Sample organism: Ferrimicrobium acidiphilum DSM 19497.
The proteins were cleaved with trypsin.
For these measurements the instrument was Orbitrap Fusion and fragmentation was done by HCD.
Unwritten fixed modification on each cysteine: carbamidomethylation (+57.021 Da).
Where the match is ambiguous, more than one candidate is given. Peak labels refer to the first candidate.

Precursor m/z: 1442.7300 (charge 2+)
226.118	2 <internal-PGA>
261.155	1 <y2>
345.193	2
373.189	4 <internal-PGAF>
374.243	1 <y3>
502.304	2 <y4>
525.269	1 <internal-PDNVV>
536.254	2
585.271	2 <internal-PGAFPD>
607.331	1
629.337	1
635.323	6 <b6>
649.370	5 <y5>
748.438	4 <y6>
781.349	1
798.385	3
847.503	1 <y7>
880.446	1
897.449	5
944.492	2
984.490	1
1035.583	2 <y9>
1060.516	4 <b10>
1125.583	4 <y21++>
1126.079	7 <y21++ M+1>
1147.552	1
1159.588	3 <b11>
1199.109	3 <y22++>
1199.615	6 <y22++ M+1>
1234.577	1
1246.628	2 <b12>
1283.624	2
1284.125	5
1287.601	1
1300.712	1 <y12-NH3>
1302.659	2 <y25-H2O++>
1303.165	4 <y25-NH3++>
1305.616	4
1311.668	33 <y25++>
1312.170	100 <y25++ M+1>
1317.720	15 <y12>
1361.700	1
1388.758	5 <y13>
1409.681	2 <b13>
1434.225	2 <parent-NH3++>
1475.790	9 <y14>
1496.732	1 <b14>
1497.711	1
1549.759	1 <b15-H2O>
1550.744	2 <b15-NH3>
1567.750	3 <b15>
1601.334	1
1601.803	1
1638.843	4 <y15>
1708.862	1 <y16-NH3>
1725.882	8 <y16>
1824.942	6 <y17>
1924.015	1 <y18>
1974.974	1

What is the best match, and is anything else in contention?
{"YVPGAFPDNVVSYSAPNASTVVFQLNK": "99%"}

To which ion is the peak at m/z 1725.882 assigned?
Identity of m/z 1725.882: y16 - the last 16 residues (SYSAPNASTVVFQLNK), charge 1+.

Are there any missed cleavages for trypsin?
None present.